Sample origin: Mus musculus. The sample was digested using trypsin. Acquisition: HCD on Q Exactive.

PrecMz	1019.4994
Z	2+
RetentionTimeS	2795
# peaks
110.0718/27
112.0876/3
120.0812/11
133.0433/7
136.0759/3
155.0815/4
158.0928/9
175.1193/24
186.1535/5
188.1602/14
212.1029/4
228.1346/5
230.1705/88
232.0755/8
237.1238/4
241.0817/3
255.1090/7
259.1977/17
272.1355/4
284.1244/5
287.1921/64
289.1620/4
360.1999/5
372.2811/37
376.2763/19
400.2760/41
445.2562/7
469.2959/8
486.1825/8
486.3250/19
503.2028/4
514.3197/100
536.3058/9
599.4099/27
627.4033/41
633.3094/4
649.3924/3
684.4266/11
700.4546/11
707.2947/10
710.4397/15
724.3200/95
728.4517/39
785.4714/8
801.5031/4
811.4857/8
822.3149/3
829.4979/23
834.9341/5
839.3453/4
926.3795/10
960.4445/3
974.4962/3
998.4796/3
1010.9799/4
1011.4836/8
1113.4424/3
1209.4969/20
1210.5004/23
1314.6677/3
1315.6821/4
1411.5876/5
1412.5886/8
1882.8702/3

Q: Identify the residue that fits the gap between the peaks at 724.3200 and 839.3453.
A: Taking the difference yields 115.0253, in agreement with aspartate (D), residue mass 115.0269.

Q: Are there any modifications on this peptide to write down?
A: Modified: yes (a TMT 6/10/11-plex tag on the N-terminus and carbamidomethylation on C14).

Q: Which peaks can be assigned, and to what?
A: 175.1193 y1 +R; 289.1620 y2 +N; 360.1999 y3 +A; 724.3200 y6 +GFC(cam); 839.3453 y7 +D; 926.3795 y8 +S; 1209.4969 y11 +PGE; 1411.5876 y13 +TT; 287.1921 b1 +(tmt)-G; 400.2760 b2 +L; 514.3197 b3 +N; 627.4033 b4 +L; 728.4517 b5 +T; 829.4979 b6 +T; 1314.6677 b11; 158.0928 y1-NH3; 272.1355 y2-NH3; 503.2028 y4-NH3; 707.2947 y6-NH3; 822.3149 y7-NH3; 710.4397 b5-H2O; 811.4857 b6-H2O; 259.1977 a1; 372.2811 a2; 486.3250 a3; 599.4099 a4; 700.4546 a5; 801.5031 a6; 1010.9799 precursor-NH3++; 155.0815 internal PG; 228.1346 internal LN; 232.0755 internal C(cam)A; 284.1244 internal PGE; 486.1825 internal PGESD; 112.0876 immonium R-NH3; 120.0812 immonium F; 133.0433 immonium C(cam); 230.1705 whole tag; 1011.4836 precursor-NH3++ isotope; 1210.5004 y11 isotope; 1315.6821 b11 isotope

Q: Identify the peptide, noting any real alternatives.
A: (tmt)-GLNLTTPGESDGFC(cam)ANR [99%]

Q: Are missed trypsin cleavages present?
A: The peptide contains none.

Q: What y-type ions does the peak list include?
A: y1, y2, y3, y6, y7, y8, y11 and y13.